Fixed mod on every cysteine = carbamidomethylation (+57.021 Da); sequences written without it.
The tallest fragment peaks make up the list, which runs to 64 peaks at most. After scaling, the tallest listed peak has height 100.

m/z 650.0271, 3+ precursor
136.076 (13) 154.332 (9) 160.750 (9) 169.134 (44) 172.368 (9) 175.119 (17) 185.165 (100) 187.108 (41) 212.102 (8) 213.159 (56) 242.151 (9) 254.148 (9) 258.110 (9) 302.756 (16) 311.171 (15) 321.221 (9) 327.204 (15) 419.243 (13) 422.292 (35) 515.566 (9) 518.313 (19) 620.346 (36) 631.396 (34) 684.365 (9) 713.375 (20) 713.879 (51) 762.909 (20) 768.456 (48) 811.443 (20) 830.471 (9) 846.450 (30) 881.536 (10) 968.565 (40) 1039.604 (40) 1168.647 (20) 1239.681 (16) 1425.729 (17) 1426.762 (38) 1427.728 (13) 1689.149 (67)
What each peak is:
175.12: y1
419.24: y3
518.31: y4
631.40: y5
768.46: y6
881.54: y7
968.57: y8
1039.60: y9
1168.65: y10
1239.68: y11
620.35: y11++
1425.73: y13
713.38: y13++
762.91: y14++
811.44: y15++
213.16: b2
327.20: b3
185.17: a2
212.10: NP internal
254.15: PVG internal
258.11: GEA internal
311.17: VNP internal
Peptide matches:
- LVNPVGEAEASLHLVIMR - near certain, 99%
Elemental formula: C86H146N24O25S | Error: -0.9 ppm | Share of listed intensity explained: 58% | Bond coverage: 14 of 17 | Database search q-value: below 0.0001 | Observed mass: 1947.059 Da

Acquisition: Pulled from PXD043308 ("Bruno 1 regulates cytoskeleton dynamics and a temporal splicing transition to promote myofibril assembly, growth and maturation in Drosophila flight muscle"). The sample was taken from Drosophila melanogaster. Digestion of the proteins employed trypsin. The spectra come from Q Exactive HF, and fragmentation was by HCD.